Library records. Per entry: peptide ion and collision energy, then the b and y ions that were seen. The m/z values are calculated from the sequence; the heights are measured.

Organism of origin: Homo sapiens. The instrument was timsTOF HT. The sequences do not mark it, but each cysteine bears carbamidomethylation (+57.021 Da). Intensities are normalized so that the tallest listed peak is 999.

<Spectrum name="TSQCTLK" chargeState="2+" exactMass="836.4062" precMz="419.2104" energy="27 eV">
<peaks>
  <ion mz="736.366" intensity="999" annotation="y6"/>
  <ion mz="649.334" intensity="359" annotation="y5"/>
  <ion mz="521.275" intensity="361" annotation="y4"/>
  <ion mz="477.176" intensity="164" annotation="b4"/>
  <ion mz="361.245" intensity="244" annotation="y3"/>
  <ion mz="317.146" intensity="473" annotation="b3"/>
  <ion mz="260.197" intensity="115" annotation="y2"/>
</peaks>
</Spectrum>

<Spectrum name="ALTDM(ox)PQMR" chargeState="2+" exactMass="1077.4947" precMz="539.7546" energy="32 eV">
<peaks>
  <ion mz="1007.465" intensity="24" annotation="y8"/>
  <ion mz="904.390" intensity="18" annotation="b8"/>
  <ion mz="894.381" intensity="617" annotation="y7"/>
  <ion mz="793.333" intensity="373" annotation="y6"/>
  <ion mz="773.350" intensity="39" annotation="b7"/>
  <ion mz="678.306" intensity="440" annotation="y5"/>
  <ion mz="548.238" intensity="47" annotation="b5"/>
  <ion mz="531.271" intensity="999" annotation="y4"/>
  <ion mz="434.218" intensity="58" annotation="y3"/>
  <ion mz="401.203" intensity="43" annotation="b4"/>
  <ion mz="306.159" intensity="84" annotation="y2"/>
  <ion mz="286.176" intensity="22" annotation="b3"/>
</peaks>
</Spectrum>

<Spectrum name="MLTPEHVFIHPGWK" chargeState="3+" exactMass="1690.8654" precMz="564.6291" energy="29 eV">
<peaks>
  <ion mz="1346.700" intensity="24" annotation="y11"/>
  <ion mz="1249.648" intensity="20" annotation="y10"/>
  <ion mz="1120.605" intensity="26" annotation="y9"/>
  <ion mz="1068.555" intensity="29" annotation="b9"/>
  <ion mz="983.546" intensity="116" annotation="y8"/>
  <ion mz="955.471" intensity="21" annotation="b8"/>
  <ion mz="884.478" intensity="160" annotation="y7"/>
  <ion mz="808.402" intensity="44" annotation="b7"/>
  <ion mz="780.920" intensity="158" annotation="y13²⁺"/>
  <ion mz="773.387" intensity="50" annotation="b13²⁺"/>
  <ion mz="737.409" intensity="99" annotation="y6"/>
  <ion mz="724.378" intensity="999" annotation="y12²⁺"/>
  <ion mz="709.334" intensity="37" annotation="b6"/>
  <ion mz="680.348" intensity="49" annotation="b12²⁺"/>
  <ion mz="673.854" intensity="487" annotation="y11²⁺"/>
  <ion mz="651.837" intensity="94" annotation="b11²⁺"/>
  <ion mz="625.327" intensity="78" annotation="y10²⁺"/>
  <ion mz="624.325" intensity="129" annotation="y5"/>
  <ion mz="560.806" intensity="292" annotation="y9²⁺"/>
  <ion mz="492.277" intensity="108" annotation="y8²⁺"/>
  <ion mz="487.266" intensity="293" annotation="y4"/>
  <ion mz="478.239" intensity="44" annotation="b8²⁺"/>
  <ion mz="404.705" intensity="47" annotation="b7²⁺"/>
  <ion mz="390.214" intensity="95" annotation="y3"/>
  <ion mz="355.171" intensity="72" annotation="b6²⁺"/>
  <ion mz="346.180" intensity="88" annotation="b3"/>
  <ion mz="333.192" intensity="68" annotation="y2"/>
  <ion mz="312.666" intensity="88" annotation="y5²⁺"/>
  <ion mz="245.132" intensity="110" annotation="b2"/>
</peaks>
</Spectrum>

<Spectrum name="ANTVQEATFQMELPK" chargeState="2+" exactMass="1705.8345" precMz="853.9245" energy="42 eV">
<peaks>
  <ion mz="1521.762" intensity="239" annotation="y13"/>
  <ion mz="1463.683" intensity="190" annotation="b13"/>
  <ion mz="1420.714" intensity="178" annotation="y12"/>
  <ion mz="1350.599" intensity="368" annotation="b12"/>
  <ion mz="1321.646" intensity="797" annotation="y11"/>
  <ion mz="1221.557" intensity="257" annotation="b11"/>
  <ion mz="1193.587" intensity="276" annotation="y10"/>
  <ion mz="1090.516" intensity="227" annotation="b10"/>
  <ion mz="1064.545" intensity="699" annotation="y9"/>
  <ion mz="993.507" intensity="999" annotation="y8"/>
  <ion mz="962.458" intensity="355" annotation="b9"/>
  <ion mz="892.460" intensity="490" annotation="y7"/>
  <ion mz="815.389" intensity="533" annotation="b8"/>
  <ion mz="745.391" intensity="515" annotation="y6"/>
  <ion mz="714.342" intensity="447" annotation="b7"/>
  <ion mz="643.305" intensity="398" annotation="b6"/>
  <ion mz="617.333" intensity="846" annotation="y5"/>
  <ion mz="514.262" intensity="472" annotation="b5"/>
  <ion mz="486.292" intensity="570" annotation="y4"/>
  <ion mz="386.203" intensity="723" annotation="b4"/>
  <ion mz="357.250" intensity="313" annotation="y3"/>
  <ion mz="287.135" intensity="938" annotation="b3"/>
  <ion mz="244.166" intensity="711" annotation="y2"/>
</peaks>
</Spectrum>

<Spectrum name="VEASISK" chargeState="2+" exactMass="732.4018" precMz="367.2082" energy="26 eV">
<peaks>
  <ion mz="634.341" intensity="575" annotation="y6"/>
  <ion mz="505.298" intensity="696" annotation="y5"/>
  <ion mz="434.261" intensity="999" annotation="y4"/>
  <ion mz="347.229" intensity="406" annotation="y3"/>
  <ion mz="234.145" intensity="369" annotation="y2"/>
</peaks>
</Spectrum>

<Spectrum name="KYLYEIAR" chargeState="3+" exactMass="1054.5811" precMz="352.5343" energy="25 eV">
<peaks>
  <ion mz="697.356" intensity="311" annotation="b5"/>
  <ion mz="651.346" intensity="292" annotation="y5"/>
  <ion mz="568.313" intensity="359" annotation="b4"/>
  <ion mz="488.283" intensity="629" annotation="y4"/>
  <ion mz="405.250" intensity="289" annotation="b3"/>
  <ion mz="359.240" intensity="999" annotation="y3"/>
  <ion mz="246.156" intensity="252" annotation="y2"/>
</peaks>
</Spectrum>

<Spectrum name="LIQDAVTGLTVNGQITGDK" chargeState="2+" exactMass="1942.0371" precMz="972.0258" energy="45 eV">
<peaks>
  <ion mz="1402.754" intensity="530" annotation="y14"/>
  <ion mz="1303.685" intensity="321" annotation="y13"/>
  <ion mz="1202.638" intensity="506" annotation="y12"/>
  <ion mz="1032.532" intensity="542" annotation="y10"/>
  <ion mz="931.484" intensity="456" annotation="y9"/>
  <ion mz="911.520" intensity="777" annotation="b9"/>
  <ion mz="832.416" intensity="469" annotation="y8"/>
  <ion mz="741.414" intensity="506" annotation="b7"/>
  <ion mz="718.373" intensity="925" annotation="y7"/>
  <ion mz="640.366" intensity="382" annotation="b6"/>
  <ion mz="541.298" intensity="666" annotation="b5"/>
  <ion mz="470.261" intensity="506" annotation="b4"/>
  <ion mz="319.161" intensity="999" annotation="y3"/>
  <ion mz="262.140" intensity="617" annotation="y2"/>
</peaks>
</Spectrum>

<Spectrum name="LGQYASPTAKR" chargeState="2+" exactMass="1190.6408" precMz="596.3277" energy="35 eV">
<peaks>
  <ion mz="1078.564" intensity="221" annotation="y10"/>
  <ion mz="1021.543" intensity="227" annotation="y9"/>
  <ion mz="893.484" intensity="999" annotation="y8"/>
  <ion mz="730.421" intensity="490" annotation="y7"/>
  <ion mz="659.383" intensity="957" annotation="y6"/>
  <ion mz="572.352" intensity="987" annotation="y5"/>
  <ion mz="533.272" intensity="221" annotation="b5"/>
  <ion mz="475.299" intensity="323" annotation="y4"/>
  <ion mz="374.251" intensity="461" annotation="y3"/>
  <ion mz="303.214" intensity="281" annotation="y2"/>
  <ion mz="299.171" intensity="365" annotation="b3"/>
</peaks>
</Spectrum>

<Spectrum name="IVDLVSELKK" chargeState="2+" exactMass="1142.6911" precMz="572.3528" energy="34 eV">
<peaks>
  <ion mz="1030.614" intensity="685" annotation="y9"/>
  <ion mz="931.546" intensity="371" annotation="y8"/>
  <ion mz="816.519" intensity="397" annotation="y7"/>
  <ion mz="703.435" intensity="397" annotation="y6"/>
  <ion mz="627.371" intensity="237" annotation="b6"/>
  <ion mz="604.366" intensity="999" annotation="y5"/>
  <ion mz="388.292" intensity="557" annotation="y3"/>
  <ion mz="328.187" intensity="596" annotation="b3"/>
</peaks>
</Spectrum>

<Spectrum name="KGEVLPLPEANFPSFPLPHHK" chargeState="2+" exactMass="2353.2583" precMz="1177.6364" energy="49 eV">
<peaks>
  <ion mz="1626.853" intensity="962" annotation="b15"/>
  <ion mz="1034.588" intensity="419" annotation="b10"/>
  <ion mz="963.551" intensity="481" annotation="b9"/>
  <ion mz="875.489" intensity="370" annotation="y7"/>
  <ion mz="737.456" intensity="432" annotation="b7"/>
  <ion mz="728.420" intensity="629" annotation="y6"/>
  <ion mz="624.372" intensity="567" annotation="b6"/>
  <ion mz="527.319" intensity="999" annotation="b5"/>
  <ion mz="518.283" intensity="567" annotation="y4"/>
  <ion mz="315.166" intensity="826" annotation="b3"/>
</peaks>
</Spectrum>

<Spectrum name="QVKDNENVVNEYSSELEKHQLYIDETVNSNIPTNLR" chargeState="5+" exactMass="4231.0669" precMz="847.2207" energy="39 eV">
<peaks>
  <ion mz="1242.604" intensity="368" annotation="b21²⁺"/>
  <ion mz="914.505" intensity="386" annotation="y8"/>
  <ion mz="827.473" intensity="631" annotation="y7"/>
  <ion mz="713.430" intensity="552" annotation="y6"/>
  <ion mz="600.346" intensity="771" annotation="y5"/>
  <ion mz="503.294" intensity="622" annotation="y4"/>
  <ion mz="464.230" intensity="999" annotation="b8²⁺"/>
  <ion mz="414.696" intensity="902" annotation="b7²⁺"/>
  <ion mz="357.219" intensity="885" annotation="y6²⁺"/>
</peaks>
</Spectrum>

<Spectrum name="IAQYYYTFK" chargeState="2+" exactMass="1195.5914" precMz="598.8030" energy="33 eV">
<peaks>
  <ion mz="1083.515" intensity="467" annotation="y8"/>
  <ion mz="1012.477" intensity="526" annotation="y7"/>
  <ion mz="884.419" intensity="458" annotation="y6"/>
  <ion mz="721.356" intensity="529" annotation="y5"/>
  <ion mz="639.314" intensity="112" annotation="b5"/>
  <ion mz="558.292" intensity="999" annotation="y4"/>
  <ion mz="476.250" intensity="203" annotation="b4"/>
  <ion mz="395.229" intensity="367" annotation="y3"/>
  <ion mz="313.187" intensity="229" annotation="b3"/>
  <ion mz="294.181" intensity="320" annotation="y2"/>
</peaks>
</Spectrum>

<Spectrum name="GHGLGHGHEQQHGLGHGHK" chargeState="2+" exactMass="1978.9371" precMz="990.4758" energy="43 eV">
<peaks>
  <ion mz="1364.657" intensity="375" annotation="y12"/>
  <ion mz="1275.573" intensity="364" annotation="b12"/>
  <ion mz="1227.598" intensity="552" annotation="y11"/>
  <ion mz="970.497" intensity="656" annotation="y9"/>
  <ion mz="842.438" intensity="364" annotation="y8"/>
  <ion mz="753.354" intensity="395" annotation="b8"/>
  <ion mz="705.379" intensity="333" annotation="y7"/>
  <ion mz="616.295" intensity="833" annotation="b7"/>
  <ion mz="559.274" intensity="999" annotation="b6"/>
  <ion mz="535.274" intensity="323" annotation="y5"/>
  <ion mz="422.215" intensity="708" annotation="b5"/>
  <ion mz="341.193" intensity="520" annotation="y3"/>
  <ion mz="284.172" intensity="759" annotation="y2"/>
</peaks>
</Spectrum>